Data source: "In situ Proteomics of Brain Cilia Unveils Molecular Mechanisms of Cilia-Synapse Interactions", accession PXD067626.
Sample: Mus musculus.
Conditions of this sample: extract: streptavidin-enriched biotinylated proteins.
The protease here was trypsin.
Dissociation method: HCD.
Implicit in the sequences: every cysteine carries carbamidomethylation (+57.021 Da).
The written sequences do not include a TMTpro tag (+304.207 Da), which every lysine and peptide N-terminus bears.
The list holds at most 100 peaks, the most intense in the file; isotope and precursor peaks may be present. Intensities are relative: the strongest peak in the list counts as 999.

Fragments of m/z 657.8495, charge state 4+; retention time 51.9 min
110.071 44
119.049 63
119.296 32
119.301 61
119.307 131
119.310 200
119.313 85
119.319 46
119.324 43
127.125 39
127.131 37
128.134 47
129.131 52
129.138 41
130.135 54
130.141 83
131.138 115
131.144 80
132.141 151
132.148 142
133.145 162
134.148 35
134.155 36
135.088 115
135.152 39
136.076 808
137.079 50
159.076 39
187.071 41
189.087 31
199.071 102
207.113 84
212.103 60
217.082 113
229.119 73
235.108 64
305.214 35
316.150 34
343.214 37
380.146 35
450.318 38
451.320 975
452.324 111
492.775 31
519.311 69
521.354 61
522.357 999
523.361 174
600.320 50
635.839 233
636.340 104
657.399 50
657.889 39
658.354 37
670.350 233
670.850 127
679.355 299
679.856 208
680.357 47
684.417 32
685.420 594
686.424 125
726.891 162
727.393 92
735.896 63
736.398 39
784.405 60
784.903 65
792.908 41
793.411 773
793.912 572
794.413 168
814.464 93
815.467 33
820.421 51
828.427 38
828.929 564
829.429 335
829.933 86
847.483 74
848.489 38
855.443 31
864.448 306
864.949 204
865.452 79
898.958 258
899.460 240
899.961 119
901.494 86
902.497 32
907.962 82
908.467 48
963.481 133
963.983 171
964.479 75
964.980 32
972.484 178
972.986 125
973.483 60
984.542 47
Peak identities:
451.320 y1 +K
522.357 y2 +A
685.420 y3 +Y
343.214 y3(2+)
814.464 y4 +E
901.494 y5 +S
519.311 b2 +VD
847.483 b5 +QSL
984.542 b6 +H
492.775 b6(2+)
600.320 b8(2+) +TN
635.839 b9(2+) +A
679.355 b10(2+) +S
735.896 b11(2+) +L
793.411 b12(2+) +D
828.929 b13(2+) +A
864.448 b14(2+) +A
907.962 b15(2+) +S
972.484 b16(2+) +E
670.350 b10-H2O(2+)
726.891 b11-H2O(2+)
784.405 b12-H2O(2+)
784.903 b12-NH3(2+)
820.421 b13-NH3(2+)
855.443 b14-H2O(2+)
898.958 b15-H2O(2+)
963.481 b16-H2O(2+)
159.076 internal-AS
187.071 internal-DA
189.087 internal-SE-CO
199.071 internal-SE-H2O
207.113 internal-YA-CO
217.082 internal-SE
229.119 internal-LD
235.108 internal-YA
316.150 internal-SLD
380.146 internal-SEY
110.071 immonium H
136.076 immonium Y
305.214 intact tag
127.125 reporter
127.131 reporter
128.134 reporter
129.131 reporter
129.138 reporter
130.135 reporter
130.141 reporter
131.138 reporter
131.144 reporter
132.141 reporter
132.148 reporter
133.145 reporter
134.148 reporter
134.155 reporter
135.152 reporter
137.079 immonium Y isotope
452.324 y1 isotope
523.361 y2 isotope
636.340 b9(2+) isotope
670.850 b10-H2O(2+) isotope
679.856 b10(2+) isotope
680.357 b10(2+) 2nd isotope
686.424 y3 isotope
727.393 b11-H2O(2+) isotope
736.398 b11(2+) isotope
793.912 b12(2+) isotope
794.413 b12(2+) 2nd isotope
815.467 y4 isotope
829.429 b13(2+) isotope
829.933 b13(2+) 2nd isotope
848.489 b5 isotope
864.949 b14(2+) isotope
865.452 b14(2+) 2nd isotope
899.460 b15-H2O(2+) isotope
899.961 b15-H2O(2+) 2nd isotope
902.497 y5 isotope
908.467 b15(2+) isotope
963.983 b16-H2O(2+) isotope
964.479 b16-H2O(2+) 2nd isotope
964.980 b16-H2O(2+) 3rd isotope
972.986 b16(2+) isotope
973.483 b16(2+) 2nd isotope
Leading candidate: VDQSLHTNASLDAASEYAK
Match confidence: firm, 99%
Other candidates: none close
Modified residues: only the fixed ones | Monoisotopic mass: 2627.3688 Da | Share of listed intensity explained: 92% | Bond coverage: 14 of 18 | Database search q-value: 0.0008 | Species: Mus musculus | Precursor neutral mass: 2627.369 Da | Order not shown by the fragments: V1-D2, Q3-L5, T7-N8